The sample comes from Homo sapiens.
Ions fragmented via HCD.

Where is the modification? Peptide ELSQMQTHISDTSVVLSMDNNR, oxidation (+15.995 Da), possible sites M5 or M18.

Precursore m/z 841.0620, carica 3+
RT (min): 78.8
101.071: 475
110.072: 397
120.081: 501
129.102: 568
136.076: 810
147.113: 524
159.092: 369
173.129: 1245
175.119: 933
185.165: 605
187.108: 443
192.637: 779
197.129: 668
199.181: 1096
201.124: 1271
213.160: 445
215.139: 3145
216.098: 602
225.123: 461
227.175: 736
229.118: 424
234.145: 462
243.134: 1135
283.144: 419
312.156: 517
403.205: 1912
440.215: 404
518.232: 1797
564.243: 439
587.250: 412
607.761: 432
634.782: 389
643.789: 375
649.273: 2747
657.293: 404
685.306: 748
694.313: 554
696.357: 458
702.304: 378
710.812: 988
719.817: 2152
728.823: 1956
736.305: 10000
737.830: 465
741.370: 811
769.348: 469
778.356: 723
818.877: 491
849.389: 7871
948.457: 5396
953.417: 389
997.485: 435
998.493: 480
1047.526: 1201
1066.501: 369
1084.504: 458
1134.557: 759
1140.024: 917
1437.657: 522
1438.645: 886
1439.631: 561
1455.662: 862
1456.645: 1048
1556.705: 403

Site = M5; peptide = ELSQM[+15.9949]QTHISDTSVVLSMDNNR. y6 at 736.305, y7 at 849.389 and y8 at 948.457 can be matched with the modification on M5, but not with it on M18.

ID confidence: confident
Ions assigned:
imm. Q	101.07
imm. H	110.07
internal LS-CO	173.13
y1	175.12
internal VL-CO	185.17
internal SV	187.11
internal LS	201.12
internal VL	213.16
a2	215.14
internal SQ	216.10
b2-H2O	225.12
b2	243.13
b3-H2O	312.16
y3	403.21
b4-H2O	440.22
y4	518.23
b5-H2O	587.25
b11-H2O 2+	634.78
b11 2+	643.79
y5	649.27
b12-H2O 2+	685.31
b12 2+	694.31
b13-H2O 2+	728.82
y6	736.31
b13 2+	737.83
b14-H2O 2+	778.36
y7	849.39
y8	948.46
b8-H2O	953.42
y9	1047.53
b9-H2O	1066.50
b9	1084.50
y10	1134.56
y20 2+	1140.02
y13	1437.66
b13-H2O	1456.65